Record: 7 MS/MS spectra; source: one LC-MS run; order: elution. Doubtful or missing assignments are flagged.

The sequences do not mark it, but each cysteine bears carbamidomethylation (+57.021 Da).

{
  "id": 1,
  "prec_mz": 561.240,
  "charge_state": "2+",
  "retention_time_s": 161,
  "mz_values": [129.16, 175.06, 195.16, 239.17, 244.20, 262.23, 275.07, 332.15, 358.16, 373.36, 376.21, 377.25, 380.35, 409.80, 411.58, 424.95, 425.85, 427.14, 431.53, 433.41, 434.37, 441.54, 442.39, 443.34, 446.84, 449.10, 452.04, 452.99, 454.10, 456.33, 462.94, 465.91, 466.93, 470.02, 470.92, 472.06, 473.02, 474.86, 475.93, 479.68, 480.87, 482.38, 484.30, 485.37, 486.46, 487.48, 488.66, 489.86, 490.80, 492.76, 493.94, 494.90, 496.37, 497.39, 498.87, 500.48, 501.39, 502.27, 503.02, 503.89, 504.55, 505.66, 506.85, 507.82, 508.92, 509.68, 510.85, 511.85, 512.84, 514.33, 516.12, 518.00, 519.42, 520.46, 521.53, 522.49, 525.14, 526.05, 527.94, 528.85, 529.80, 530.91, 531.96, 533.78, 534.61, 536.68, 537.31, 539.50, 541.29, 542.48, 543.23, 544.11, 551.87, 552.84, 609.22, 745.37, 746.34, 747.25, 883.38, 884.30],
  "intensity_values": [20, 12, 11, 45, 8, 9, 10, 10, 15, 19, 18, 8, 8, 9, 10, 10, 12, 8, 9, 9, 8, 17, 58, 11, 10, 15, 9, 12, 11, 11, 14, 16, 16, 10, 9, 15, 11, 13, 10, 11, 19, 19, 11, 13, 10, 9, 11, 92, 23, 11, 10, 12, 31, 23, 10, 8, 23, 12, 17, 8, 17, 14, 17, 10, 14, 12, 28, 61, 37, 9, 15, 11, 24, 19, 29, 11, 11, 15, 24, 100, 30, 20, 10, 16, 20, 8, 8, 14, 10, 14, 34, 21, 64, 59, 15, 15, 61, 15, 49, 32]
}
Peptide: unassigned

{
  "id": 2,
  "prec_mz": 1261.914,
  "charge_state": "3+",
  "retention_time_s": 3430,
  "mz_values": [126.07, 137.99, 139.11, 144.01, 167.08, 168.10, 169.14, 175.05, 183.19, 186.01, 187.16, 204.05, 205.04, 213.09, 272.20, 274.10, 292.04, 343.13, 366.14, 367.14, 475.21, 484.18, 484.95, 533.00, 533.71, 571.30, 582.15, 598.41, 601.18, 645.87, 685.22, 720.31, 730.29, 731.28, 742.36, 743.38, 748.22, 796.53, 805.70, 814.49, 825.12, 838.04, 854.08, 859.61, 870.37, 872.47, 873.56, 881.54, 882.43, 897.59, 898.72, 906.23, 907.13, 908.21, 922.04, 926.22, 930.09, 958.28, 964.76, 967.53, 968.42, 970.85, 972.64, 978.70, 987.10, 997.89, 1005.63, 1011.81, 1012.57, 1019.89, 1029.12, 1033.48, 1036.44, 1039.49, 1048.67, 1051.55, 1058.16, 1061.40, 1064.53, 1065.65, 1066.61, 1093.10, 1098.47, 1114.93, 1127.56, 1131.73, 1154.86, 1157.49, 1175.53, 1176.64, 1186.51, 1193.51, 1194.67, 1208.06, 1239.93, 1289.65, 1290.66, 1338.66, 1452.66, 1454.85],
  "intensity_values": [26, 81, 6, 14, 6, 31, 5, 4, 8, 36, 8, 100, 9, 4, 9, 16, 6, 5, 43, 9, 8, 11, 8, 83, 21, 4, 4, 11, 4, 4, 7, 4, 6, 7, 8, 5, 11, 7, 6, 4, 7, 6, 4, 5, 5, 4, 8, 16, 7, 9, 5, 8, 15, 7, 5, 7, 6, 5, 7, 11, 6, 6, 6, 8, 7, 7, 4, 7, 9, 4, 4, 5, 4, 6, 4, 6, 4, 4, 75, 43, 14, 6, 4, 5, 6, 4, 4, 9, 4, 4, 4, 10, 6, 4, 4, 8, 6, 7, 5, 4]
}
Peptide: FPGIRPEEEAYGEDGNPLPDFDGSEPPGAGSPASAPR selected as M+1
ID confidence: fairly confident
Other contenders: none
Theoretical neutral mass: 3781.7132 Da
Taxon: Homo sapiens
Order not fixed by the main ion series: F1-R5, P6-Y11, G12-N16, P17-L18, P19-F21, D22-S24, G28-A29, P32-A35
Labelled peaks: y1 at 175.05 | y2 at 272.20 | a3 at 274.10 | y5-17 or y11^2 at 484.18 | y12^2 at 533.00 | b5 at 571.30 | y6 at 598.41 | y7 at 685.22 | y8 at 742.36 | y10 at 870.37 | b16^2 at 881.54 | y19-18^2 at 897.59 | y19^2 at 906.23 | y11 at 967.53 | y11 iso1 at 968.42 | y12 at 1064.53 | y12 iso1 at 1065.65 | b21-17^2 or b21-18^2 at 1157.49 | y13 at 1193.51 | y13 iso1 at 1194.67 | b11 at 1289.65 | b11 iso1 at 1290.66 | y16 at 1452.66

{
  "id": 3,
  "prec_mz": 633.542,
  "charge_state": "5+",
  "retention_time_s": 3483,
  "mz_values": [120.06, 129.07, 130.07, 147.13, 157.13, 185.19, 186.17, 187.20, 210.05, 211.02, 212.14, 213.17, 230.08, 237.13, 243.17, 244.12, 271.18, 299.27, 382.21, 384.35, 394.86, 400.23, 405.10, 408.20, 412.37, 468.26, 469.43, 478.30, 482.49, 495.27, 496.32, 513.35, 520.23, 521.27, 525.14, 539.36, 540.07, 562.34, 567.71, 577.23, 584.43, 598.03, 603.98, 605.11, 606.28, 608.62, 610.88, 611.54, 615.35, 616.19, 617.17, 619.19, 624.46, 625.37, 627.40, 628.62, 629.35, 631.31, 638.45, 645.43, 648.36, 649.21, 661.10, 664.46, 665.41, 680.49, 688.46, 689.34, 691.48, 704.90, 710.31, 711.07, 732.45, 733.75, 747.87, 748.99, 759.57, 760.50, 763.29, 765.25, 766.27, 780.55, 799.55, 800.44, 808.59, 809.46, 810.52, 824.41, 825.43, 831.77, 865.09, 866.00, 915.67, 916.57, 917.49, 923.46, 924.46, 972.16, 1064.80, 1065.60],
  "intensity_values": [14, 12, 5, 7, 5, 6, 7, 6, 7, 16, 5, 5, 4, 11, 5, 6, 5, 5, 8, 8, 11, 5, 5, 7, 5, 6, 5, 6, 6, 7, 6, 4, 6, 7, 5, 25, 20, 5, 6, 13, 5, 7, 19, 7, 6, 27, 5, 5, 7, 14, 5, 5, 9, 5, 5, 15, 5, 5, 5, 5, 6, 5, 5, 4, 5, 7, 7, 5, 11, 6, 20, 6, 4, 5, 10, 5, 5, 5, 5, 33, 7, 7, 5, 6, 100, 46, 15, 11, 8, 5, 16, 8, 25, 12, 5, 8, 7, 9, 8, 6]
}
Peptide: IAGDAPLQ(deam)GVLGGALTIPCHVHYLRPPPSR
ID confidence: leaning
Other contenders: none
Labelled peaks: b2 at 185.19 | b6 at 525.14 | b7 at 638.45 | y6-18 or y18^3 at 691.48 | y19^3 at 710.31 | y20^3 at 747.87 | y13^2 at 808.59 | b9 at 824.41 | y14^2 at 865.09 | y15^2 at 915.67 | b10 at 923.46 | b20^2 or y16^2 at 972.16 | y19^2 at 1064.80

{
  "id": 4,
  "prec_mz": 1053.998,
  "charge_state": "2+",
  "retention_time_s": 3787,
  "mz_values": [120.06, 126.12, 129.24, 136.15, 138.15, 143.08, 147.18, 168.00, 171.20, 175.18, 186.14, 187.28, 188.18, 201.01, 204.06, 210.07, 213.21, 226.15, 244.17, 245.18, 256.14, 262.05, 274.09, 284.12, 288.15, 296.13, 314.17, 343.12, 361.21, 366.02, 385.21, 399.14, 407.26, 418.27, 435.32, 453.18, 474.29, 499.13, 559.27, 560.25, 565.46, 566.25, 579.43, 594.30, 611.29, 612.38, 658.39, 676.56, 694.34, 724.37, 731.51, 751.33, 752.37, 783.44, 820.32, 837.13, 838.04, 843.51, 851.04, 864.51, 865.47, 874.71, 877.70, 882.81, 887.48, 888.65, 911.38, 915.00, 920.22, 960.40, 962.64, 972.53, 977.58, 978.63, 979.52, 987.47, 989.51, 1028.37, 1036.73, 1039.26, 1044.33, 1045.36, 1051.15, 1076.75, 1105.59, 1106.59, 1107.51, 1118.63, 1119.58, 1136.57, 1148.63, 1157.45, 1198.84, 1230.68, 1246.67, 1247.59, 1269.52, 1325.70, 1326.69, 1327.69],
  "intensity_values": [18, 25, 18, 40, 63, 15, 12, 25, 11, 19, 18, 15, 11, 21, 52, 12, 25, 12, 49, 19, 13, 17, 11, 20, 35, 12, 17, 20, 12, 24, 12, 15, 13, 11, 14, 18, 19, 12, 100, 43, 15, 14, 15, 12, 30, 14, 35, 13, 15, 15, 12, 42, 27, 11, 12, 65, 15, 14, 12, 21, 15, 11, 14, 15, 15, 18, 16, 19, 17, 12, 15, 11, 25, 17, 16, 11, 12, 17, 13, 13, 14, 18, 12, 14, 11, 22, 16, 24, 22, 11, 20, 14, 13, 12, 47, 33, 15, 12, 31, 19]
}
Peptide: DGDFPDTIQCAYIHLVSR
ID confidence: confident
Other contenders: none
Theoretical neutral mass: 2105.9840 Da
Taxon: Homo sapiens
Order not fixed by the main ion series: D1-D3, P5-I8, C10-A11
Labelled peaks: immonium F at 120.06 | immonium Y at 136.15 | y1 at 175.18 | y2-18 at 244.17 | y2 at 262.05 | b3 at 288.15 | y3 at 361.21 | a4 at 407.26 | b4 at 435.32 | y4 at 474.29 | y5 at 611.29 | y5 iso1 at 612.38 | y6 at 724.37 | y14^2 at 837.13 | b8-18 at 843.51 | y7 at 887.48 | b9-17 at 972.53 | b9 at 989.51 | prec-18^2 at 1045.36 | y9 at 1118.63 | y10 at 1246.67 | y10 iso1 at 1247.59

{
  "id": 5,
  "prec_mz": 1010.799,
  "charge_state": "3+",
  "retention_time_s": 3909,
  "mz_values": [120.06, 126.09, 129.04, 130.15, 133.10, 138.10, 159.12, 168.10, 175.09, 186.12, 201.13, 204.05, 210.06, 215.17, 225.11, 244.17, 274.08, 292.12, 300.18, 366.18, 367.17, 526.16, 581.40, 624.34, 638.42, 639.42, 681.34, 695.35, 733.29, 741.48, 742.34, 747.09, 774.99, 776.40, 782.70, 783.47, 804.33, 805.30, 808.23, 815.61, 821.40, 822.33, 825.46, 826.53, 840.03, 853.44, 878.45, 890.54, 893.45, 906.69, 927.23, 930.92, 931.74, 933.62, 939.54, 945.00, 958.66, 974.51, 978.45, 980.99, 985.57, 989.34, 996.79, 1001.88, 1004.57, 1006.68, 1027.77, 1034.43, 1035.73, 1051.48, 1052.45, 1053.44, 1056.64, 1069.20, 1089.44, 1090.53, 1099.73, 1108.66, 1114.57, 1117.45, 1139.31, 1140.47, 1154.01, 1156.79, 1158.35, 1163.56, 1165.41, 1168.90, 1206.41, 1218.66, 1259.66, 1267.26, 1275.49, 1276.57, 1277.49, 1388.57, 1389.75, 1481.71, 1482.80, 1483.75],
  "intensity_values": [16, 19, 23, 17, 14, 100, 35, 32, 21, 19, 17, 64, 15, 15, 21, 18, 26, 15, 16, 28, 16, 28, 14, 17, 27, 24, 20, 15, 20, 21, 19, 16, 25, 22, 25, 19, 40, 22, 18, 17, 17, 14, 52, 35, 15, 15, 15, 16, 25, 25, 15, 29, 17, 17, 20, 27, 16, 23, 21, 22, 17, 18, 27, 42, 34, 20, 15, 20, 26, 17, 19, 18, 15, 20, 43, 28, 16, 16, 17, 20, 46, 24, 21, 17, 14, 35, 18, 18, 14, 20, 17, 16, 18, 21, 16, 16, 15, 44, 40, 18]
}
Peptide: GRGSSGACAPMGWLCPSSASNLWLYTSR selected as M+1
ID confidence: fairly confident
Other contenders: none
Theoretical neutral mass: 3028.3742 Da
Taxon: Homo sapiens
Order not fixed by the main ion series: G1-C8, P10-G12, P16-S20, N21-L22, W23-L24, Y25-S27
Labelled peaks: immonium W at 159.12 | y1 at 175.09 | a2 at 186.12 | y4 at 526.16 | b13^2 at 638.42 | b8 at 733.29 | y13^2 at 741.48 | b15^2 at 774.99 | b9 at 804.33 | b9 iso1 at 805.30 | y14^2 at 821.40 | y6 at 825.46 | y6 iso1 at 826.53 | b20^2 at 989.34 | prec-18^3 at 1004.57 | y8 at 1052.45 | b12 at 1089.44 | b12 iso1 at 1090.53 | b13 at 1275.49 | b14 at 1388.57 | b14 iso1 at 1389.75 | y13 at 1481.71 | y13 iso1 at 1482.80

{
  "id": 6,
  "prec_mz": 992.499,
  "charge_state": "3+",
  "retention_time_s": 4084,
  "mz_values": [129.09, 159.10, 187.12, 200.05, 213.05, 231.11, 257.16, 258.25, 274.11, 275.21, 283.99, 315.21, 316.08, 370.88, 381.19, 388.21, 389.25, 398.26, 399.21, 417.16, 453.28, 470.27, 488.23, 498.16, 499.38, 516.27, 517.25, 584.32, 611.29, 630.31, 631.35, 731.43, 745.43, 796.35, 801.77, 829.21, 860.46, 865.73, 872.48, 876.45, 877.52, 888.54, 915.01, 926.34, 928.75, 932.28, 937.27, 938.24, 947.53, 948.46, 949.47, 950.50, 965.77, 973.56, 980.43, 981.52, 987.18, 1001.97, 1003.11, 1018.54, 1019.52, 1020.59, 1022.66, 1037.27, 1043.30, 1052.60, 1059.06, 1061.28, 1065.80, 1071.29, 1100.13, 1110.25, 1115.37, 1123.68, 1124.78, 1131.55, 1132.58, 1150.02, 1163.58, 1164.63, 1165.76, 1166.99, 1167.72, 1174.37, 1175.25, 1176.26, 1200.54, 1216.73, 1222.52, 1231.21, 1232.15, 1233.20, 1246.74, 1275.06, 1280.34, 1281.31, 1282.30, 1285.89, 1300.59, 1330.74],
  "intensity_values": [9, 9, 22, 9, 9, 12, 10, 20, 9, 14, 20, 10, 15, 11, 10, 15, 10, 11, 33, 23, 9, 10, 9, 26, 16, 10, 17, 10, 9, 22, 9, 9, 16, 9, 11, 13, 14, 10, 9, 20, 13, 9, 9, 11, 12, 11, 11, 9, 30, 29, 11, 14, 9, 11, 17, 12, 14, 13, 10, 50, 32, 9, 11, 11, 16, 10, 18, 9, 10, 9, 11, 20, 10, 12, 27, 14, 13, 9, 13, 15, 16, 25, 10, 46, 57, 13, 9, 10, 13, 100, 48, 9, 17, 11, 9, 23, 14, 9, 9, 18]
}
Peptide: ADQ(deam)TVLTEDEKKELENLAAMDLELQK
ID confidence: fairly confident
Other contenders: none
Theoretical neutral mass: 2974.4693 Da
Taxon: Homo sapiens
Order not fixed by the main ion series: A1-D2, D9-E10, K11-N16, Q25-K26
Labelled peaks: y1-18 at 129.09 | a2 at 159.10 | b2 at 187.12 | y2-18 at 257.16 | y2 at 275.21 | b3 at 316.08 | y3 at 388.21 | b4-18 at 399.21 | b4 at 417.16 | b5 at 516.27 | y4 at 517.25 | b6-18 at 611.29 | y5 at 630.31 | y5 iso1 at 631.35 | y6 at 745.43 | y7 at 876.45 | y7 iso1 at 877.52 | y16^2 at 937.27 | y8 at 947.53 | y9 at 1018.54 | y9 iso1 at 1019.52 | y18^2 at 1059.06 | y19^2 at 1123.68 | y10 at 1131.55 | y20^2 at 1174.37 | y22^2 at 1280.34 | y23^2 at 1330.74

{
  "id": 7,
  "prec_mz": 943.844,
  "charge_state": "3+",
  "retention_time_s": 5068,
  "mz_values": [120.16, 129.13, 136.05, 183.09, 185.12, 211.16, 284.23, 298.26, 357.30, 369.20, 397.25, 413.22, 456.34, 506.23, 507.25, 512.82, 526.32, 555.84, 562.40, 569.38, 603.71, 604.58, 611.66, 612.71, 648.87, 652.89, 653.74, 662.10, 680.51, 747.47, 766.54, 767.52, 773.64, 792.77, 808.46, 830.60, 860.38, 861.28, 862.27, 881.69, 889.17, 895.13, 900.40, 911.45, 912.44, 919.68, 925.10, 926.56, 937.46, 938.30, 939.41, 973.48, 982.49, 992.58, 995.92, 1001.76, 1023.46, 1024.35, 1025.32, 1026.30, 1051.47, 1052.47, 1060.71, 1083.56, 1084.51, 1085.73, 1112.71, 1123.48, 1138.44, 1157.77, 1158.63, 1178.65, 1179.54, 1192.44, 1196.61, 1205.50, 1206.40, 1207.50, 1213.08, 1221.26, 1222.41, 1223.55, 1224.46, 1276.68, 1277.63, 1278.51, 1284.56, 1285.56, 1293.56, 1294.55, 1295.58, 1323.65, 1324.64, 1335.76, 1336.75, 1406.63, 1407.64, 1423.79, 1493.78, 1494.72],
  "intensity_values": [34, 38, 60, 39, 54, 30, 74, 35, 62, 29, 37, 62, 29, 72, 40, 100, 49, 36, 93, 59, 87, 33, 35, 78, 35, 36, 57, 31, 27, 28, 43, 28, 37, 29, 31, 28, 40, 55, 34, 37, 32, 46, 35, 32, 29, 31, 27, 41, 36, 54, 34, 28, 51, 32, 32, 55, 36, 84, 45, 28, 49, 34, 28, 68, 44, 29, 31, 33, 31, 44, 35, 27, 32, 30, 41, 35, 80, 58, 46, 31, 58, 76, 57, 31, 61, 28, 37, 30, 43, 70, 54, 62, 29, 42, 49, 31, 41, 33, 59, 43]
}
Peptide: no confident match

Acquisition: Organism: Homo sapiens. The study asks whether pregnancy-related proteins in cerebrospinal fluid are associated with preeclampsia. CSF collected at spinal anesthesia from preeclamptic women, normotensive pregnant women and non-pregnant women was compared by label-free proteomics. Experimental condition: material: cerebrospinal fluid; clinical group: non-pregnant. Proteins were proteolysed with trypsin. Instrument = Orbitrap Fusion Lumos; fragmentation = HCD. MS2 resolution: low (0.5 m/z tolerance).